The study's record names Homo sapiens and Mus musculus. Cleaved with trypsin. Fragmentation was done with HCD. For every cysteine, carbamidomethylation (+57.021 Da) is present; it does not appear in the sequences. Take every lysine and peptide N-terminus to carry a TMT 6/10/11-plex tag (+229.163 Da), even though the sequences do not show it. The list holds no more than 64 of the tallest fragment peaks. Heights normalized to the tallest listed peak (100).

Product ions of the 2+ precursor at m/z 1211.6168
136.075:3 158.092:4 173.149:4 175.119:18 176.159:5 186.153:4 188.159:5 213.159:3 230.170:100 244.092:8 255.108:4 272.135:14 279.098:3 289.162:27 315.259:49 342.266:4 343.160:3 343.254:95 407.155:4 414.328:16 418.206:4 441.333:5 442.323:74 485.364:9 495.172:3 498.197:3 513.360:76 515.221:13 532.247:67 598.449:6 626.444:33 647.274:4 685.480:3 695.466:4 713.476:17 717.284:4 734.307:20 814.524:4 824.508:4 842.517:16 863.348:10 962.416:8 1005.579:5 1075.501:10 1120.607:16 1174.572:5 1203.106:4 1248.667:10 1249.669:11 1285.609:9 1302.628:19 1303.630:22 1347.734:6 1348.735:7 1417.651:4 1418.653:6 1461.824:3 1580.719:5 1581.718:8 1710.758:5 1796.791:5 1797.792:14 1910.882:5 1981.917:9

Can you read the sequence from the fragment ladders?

Charge 2+ and m/z 1211.6168 put the neutral mass of the precursor at 2421.219 Da.

y ladder as read from the C-terminus, with water plus a proton (19.018) as the base:
y1 175.119: +156.101 = R
y2 289.162: +114.043 = N
y3 418.206: +129.044 = E
y4 532.247: +114.041 = N
y5 647.274: +115.027 = D
y6 734.307: +87.033 = S
y7 863.348: +129.041 = E
y8 962.416: +99.068 = V
y9 1075.501: +113.085 = L/I
y10 1174.572: +99.071 = V
y11 1302.628: +128.056 = Q
y12 1417.651: +115.023 = D
y13 1580.719: +163.068 = Y
y15 1796.791: +216.072 = tentatively D + T, or E + S, order unknown
How far from the last y ion to MH+? 625.44 = unidentified residues

Take a proton (1.007) as the start and read the b series from the N-terminus:
b1 343.254: +342.247 = L/I with the terminal +229.16
b2 442.323: +99.069 = V
b3 513.360: +71.037 = A
b4 626.444: +113.084 = L/I
b5 713.476: +87.032 = S
b6 842.517: +129.041 = E
b7 1005.579: +163.062 = Y
b8 1120.607: +115.028 = D
b9 1248.667: +128.060 = Q
b10 1347.734: +99.067 = V

This spectrum was matched to LVALSEYDQVLVESDNENR, which has a computed mass of 2421.223 Da. The masses do not tell L from I, so that choice is not read from the ladders.

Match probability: 99%
Peak annotations: Y immonium at 136.075, y1-NH3+ at 158.092, y1+ at 175.119, int(VL) at 213.159, intact tag at 230.170, int(DQ) at 244.092, y2-NH3+ at 272.135, int(YD) at 279.098, y2+ at 289.162, a1+ at 315.259, int(DQV) at 343.160, b1+ at 343.254, int(YDQ) at 407.155, a2+ at 414.328, y3+ at 418.206, b2+ at 442.323, a3+ at 485.364, int(SEYD) at 495.172, b3+ at 513.360, y4-NH3+ at 515.221, y4+ at 532.247, a4+ at 598.449, b4+ at 626.444, y5+ at 647.274, a5+ at 685.480, b5-H2O+ at 695.466, b5+ at 713.476, y6-NH3+ at 717.284, y6+ at 734.307, a6+ at 814.524, b6-H2O+ at 824.508, b6+ at 842.517, y7+ at 863.348, y8+ at 962.416, b7+ at 1005.579, y9+ at 1075.501, b8+ at 1120.607, y10+ at 1174.572, parent-NH3++ at 1203.106, b9+ at 1248.667, b9+ M+1 at 1249.669, y11-NH3+ at 1285.609, y11+ at 1302.628, y11+ M+1 at 1303.630, b10+ at 1347.734, b10+ M+1 at 1348.735, y12+ at 1417.651, y12+ M+1 at 1418.653, y13+ at 1580.719, y13+ M+1 at 1581.718, y15+ at 1796.791